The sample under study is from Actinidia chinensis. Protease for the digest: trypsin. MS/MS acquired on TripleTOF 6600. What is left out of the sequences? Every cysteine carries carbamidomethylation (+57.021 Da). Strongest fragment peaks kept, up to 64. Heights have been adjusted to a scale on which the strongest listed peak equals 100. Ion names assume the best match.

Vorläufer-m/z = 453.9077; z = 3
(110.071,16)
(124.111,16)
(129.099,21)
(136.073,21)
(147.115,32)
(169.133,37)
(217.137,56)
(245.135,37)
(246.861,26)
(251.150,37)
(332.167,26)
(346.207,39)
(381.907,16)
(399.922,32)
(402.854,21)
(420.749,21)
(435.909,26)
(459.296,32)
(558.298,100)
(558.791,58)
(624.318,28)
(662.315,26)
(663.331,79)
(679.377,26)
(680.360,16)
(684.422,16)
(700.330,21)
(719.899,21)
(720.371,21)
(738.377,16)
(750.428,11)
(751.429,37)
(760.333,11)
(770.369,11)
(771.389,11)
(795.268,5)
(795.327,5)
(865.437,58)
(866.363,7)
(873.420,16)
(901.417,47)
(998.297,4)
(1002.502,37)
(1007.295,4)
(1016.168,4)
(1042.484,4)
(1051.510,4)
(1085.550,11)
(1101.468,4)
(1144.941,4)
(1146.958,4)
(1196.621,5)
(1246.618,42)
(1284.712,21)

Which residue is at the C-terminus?
K, that is, lysine.

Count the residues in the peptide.
12 residues.

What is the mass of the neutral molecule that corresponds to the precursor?
From (m/z − 1.00728) × 3 we get 1358.701 Da.

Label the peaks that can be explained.
y1+ at 147.12 | y3+ at 346.21 | y4+ at 459.30 | y6+ at 679.38 | y7+ at 750.43 | y8+ at 865.44 | y9+ at 1002.50 | y10++ at 558.30 | y11+ at 1246.62 | b2+ at 245.14 | b8+ at 901.42 | b10+ at 1085.55 | b6-H2O+ at 663.33 | b6-H2O++ at 332.17 | a2+ at 217.14 | parent++ at 680.36 | internal LH at 251.15 | imm H at 110.07 | imm Y at 136.07

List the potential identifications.
LMLHDAGYLAQK (near certain)

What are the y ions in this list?
y1, y3, y4, y6, y7, y8, y9, y10 and y11.